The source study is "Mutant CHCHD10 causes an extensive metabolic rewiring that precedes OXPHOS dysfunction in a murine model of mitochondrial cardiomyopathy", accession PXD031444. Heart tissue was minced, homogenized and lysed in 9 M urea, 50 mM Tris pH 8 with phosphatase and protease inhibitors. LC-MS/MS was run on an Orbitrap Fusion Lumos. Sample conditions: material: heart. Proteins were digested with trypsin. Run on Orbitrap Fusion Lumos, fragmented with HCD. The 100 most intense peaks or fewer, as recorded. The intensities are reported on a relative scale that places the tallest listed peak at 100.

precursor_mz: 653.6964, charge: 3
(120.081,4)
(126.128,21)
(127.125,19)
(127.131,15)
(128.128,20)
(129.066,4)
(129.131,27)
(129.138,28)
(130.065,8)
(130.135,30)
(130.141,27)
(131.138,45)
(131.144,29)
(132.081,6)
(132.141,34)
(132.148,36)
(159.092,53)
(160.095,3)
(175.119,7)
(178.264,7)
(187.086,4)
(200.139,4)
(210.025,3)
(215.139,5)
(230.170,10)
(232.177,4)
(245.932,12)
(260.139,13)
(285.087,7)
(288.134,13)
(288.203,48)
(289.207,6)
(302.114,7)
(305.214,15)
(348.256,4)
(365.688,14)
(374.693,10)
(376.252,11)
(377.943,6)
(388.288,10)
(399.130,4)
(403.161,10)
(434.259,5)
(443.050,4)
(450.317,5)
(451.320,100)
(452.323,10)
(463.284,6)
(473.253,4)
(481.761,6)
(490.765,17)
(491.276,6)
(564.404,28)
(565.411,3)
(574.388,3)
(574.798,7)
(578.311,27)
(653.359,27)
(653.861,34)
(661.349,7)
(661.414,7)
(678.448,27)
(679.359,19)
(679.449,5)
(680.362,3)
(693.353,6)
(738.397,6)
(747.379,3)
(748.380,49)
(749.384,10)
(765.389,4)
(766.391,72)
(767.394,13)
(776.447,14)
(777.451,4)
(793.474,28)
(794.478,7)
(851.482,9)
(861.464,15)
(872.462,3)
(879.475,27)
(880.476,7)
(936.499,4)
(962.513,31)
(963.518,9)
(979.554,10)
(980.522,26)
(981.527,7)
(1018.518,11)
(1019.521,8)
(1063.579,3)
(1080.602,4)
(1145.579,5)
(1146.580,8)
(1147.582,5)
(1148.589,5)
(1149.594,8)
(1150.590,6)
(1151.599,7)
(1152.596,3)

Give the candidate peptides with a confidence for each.
(tmtpro)-ASDTSITWN(deam)NLK(tmtpro)
ID confidence: 99%
Runners-up: -

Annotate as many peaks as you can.
reporter ion at 126.128, reporter ion at 127.125, reporter ion at 127.131, reporter ion at 128.128, reporter ion at 129.131, reporter ion at 129.138, reporter ion at 130.135, reporter ion at 130.141, reporter ion at 131.138, reporter ion at 131.144, reporter ion at 132.141, reporter ion at 132.148, immonium W at 159.092, immonium W+i at 160.095, int. IT at 215.139, int. TW-CO at 260.139, int. TW at 288.134, int. WN(deam) at 302.114, tag ion at 305.214, a1 at 348.256, b1 at 376.252, int. TWN(deam) at 403.161, y1 at 451.320, y1+i at 452.323, b2 at 463.284, y2 at 564.404, y2+i at 565.411, b3 at 578.311, b4-H2O at 661.349, y3 at 678.448, b4 at 679.359, y3+i at 679.449, b4+i at 680.362, a5 at 738.397, b5-H2O at 748.380, b5-H2O+i at 749.384, b5 at 766.391, b5+i at 767.394, y4-NH3 at 776.447, y4-NH3+i at 777.451, y4 at 793.474, y4+i at 794.478, a6 at 851.482, b6-H2O at 861.464, b6 at 879.475, b6+i at 880.476, b7-H2O at 962.513, b7-H2O+i at 963.518, y5 at 979.554, b7 at 980.522, b7+i at 981.527, y6-NH3 at 1063.579, y6 at 1080.602, b8-H2O at 1148.589